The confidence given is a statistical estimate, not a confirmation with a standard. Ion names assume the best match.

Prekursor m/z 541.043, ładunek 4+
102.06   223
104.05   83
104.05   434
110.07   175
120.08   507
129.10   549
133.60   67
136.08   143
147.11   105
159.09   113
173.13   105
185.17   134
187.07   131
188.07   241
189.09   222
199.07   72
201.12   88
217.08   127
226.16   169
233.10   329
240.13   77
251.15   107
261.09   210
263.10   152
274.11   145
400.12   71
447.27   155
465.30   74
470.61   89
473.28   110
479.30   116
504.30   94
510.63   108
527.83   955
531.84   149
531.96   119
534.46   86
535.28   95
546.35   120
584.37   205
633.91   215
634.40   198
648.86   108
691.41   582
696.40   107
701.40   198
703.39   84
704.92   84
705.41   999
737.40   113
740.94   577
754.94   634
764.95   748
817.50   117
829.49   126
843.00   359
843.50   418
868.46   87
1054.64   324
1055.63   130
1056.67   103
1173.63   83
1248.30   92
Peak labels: 473.28 (y4) | 701.40 (y6) | 829.49 (y7) | 479.30 (y8++) | 1054.64 (y9) | 527.83 (y9++) | 584.37 (y10++) | 633.91 (y11++) | 691.41 (y12++) | 764.95 (y13++) | 843.00 (y15++) | 261.09 (b2) | 233.10 (a2) | 274.11 (int. SEG) | 102.06 (immonium E) | 104.05 (immonium M) | 120.08 (immonium F) | 843.50 (y15++ isotope)
Call: MESEGVFDVLPKKEVANLR (prob. 99%)
Mods: none
Theoretical neutral mass: 2160.1249 Da
Bonds covered: 11 of 18
Protein's organism: Acididesulfobacillus acetoxydans
Precursor neutral mass: 2160.143 Da

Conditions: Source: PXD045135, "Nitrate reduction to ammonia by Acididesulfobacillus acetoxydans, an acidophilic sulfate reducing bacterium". Species sampled: Acididesulfobacillus acetoxydans. Conditions of this sample: strain: DSM 29876; material: cells; medium: anoxic basal medium with glycerol and yeast extract; time: mid-exponential phase; treatment: sulfate as electron acceptor (20 mM sulfate). The sample was digested using trypsin. Recorded with HCD fragmentation (instrument: Orbitrap Exploris 480).